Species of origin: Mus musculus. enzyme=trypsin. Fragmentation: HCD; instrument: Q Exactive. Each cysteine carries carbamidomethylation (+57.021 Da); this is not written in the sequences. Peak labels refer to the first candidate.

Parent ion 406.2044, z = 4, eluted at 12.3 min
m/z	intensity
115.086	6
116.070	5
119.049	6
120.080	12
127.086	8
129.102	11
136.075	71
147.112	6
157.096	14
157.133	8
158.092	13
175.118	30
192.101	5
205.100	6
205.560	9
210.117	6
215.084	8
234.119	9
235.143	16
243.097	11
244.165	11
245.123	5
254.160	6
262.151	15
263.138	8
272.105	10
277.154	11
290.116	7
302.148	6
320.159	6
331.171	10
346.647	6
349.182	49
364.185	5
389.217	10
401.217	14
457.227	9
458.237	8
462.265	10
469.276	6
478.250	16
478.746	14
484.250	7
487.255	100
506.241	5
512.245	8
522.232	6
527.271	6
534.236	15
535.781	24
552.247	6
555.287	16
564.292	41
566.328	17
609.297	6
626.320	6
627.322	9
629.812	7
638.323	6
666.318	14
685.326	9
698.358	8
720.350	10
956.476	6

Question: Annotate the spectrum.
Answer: 175.12 is y1 +R, 262.15 is y2 +S, 349.18 is y3 +S, 462.27 is y4 +L, 720.35 is y6 +EE, 487.26 is y8 2+ +PR, 535.78 is y9 2+ +P, 564.29 is y10 2+ +G, 629.81 is y11 2+ +M, 263.14 is b2 +VY, 364.19 is b3 +T, 552.25 is b5 +MG, 158.09 is y1-NH3, 245.12 is y2-NH3, 331.17 is y3-H2O, 956.48 is y8-NH3, 478.25 is y8-H2O 2+, 478.75 is y8-NH3 2+, 527.27 is y9-NH3 2+, 555.29 is y10-H2O 2+, 534.24 is b5-H2O, 235.14 is a2, 254.16 is internal PR, 272.11 is internal TMG-H2O, 290.12 is internal TMG, 512.25 is internal PREE, 609.30 is internal PPREE, 136.08 is Y immonium

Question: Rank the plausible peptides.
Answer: VYTMGPPREELSSR (secure)